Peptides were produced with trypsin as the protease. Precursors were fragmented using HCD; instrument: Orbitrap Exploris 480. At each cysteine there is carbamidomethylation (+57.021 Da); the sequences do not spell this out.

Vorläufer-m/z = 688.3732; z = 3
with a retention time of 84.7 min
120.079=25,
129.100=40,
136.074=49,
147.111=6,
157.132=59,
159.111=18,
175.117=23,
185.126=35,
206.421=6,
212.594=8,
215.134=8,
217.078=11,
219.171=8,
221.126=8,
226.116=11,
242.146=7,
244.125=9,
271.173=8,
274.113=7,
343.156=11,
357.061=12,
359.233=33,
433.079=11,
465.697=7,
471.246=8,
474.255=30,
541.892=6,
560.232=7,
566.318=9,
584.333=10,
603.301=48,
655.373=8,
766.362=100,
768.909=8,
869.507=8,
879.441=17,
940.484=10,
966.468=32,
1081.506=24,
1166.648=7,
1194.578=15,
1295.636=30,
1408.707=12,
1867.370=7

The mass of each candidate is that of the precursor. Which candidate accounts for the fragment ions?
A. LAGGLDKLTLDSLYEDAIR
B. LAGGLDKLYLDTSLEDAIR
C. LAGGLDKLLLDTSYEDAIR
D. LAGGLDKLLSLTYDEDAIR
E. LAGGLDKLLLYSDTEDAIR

Option A. The b and y ions that match come to 13 for A, 8 for B, 9 for C, 8 for D and 8 for E.

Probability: 99%
Marked peaks: 136.074 imm Y, 157.132 a2, 175.117 y1, 185.126 b2, 215.134 LT internal, 242.146 b3, 244.125 DK internal, 271.173 y2-NH3, 343.156 GGLD internal, 359.233 y3, 474.255 y4, 603.301 y5, 655.373 b7, 766.362 y6, 768.909 y13++, 869.507 b9, 879.441 y7, 966.468 y8, 1081.506 y9, 1166.648 b12-H2O, 1194.578 y10, 1295.636 y11, 1408.707 y12